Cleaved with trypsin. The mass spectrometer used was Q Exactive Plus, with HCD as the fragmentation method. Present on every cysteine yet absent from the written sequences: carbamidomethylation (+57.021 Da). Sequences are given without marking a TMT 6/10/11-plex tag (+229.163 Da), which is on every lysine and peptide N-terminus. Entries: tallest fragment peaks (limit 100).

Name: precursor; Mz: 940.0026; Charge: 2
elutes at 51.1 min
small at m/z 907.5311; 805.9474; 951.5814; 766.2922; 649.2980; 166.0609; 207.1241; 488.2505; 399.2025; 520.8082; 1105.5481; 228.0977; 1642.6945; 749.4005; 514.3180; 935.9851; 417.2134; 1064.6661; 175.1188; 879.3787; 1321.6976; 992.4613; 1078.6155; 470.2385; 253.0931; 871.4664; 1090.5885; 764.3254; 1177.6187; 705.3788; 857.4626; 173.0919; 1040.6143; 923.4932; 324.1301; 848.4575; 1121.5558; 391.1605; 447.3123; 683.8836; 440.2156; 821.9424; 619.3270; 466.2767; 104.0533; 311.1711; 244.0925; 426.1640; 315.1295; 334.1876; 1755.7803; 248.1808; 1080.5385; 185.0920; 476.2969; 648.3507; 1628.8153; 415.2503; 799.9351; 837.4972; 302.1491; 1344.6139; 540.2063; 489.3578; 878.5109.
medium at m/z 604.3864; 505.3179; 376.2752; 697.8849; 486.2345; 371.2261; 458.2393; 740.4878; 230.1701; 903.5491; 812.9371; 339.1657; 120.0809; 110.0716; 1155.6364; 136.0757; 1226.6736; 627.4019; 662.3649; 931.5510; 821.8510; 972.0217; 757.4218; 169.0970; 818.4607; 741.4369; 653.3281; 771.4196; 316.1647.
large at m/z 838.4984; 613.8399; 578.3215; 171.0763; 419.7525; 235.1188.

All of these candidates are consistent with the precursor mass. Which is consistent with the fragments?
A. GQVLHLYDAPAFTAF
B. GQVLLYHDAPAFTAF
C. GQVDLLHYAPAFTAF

Answer: B

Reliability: 0.99
Fragment ions: 110.0716 = imm. H | 120.0809 = imm. F | 136.0757 = imm. Y | 230.1701 = intact tag | 316.1647 = int(PAF) | 324.1301 = int(HDA) | 415.2503 = b2 | 417.2134 = int(PAFT) | 488.2505 = int(PAFTA) | 514.3180 = b3 | 520.8082 = b7^2 | 578.3215 = b8^2 | 613.8399 = b9^2 | 627.4019 = b4 | 653.3281 = y6 | 662.3649 = b10^2 | 697.8849 = b11^2 | 740.4878 = b5 | 771.4196 = b12^2 | 812.9371 = b13-H2O^2 | 821.9424 = b13^2 | 848.4575 = b14-H2O^2 | 857.4626 = b14^2 | 903.5491 = b6 | 1040.6143 = b7 | 1155.6364 = b8 | 1226.6736 = b9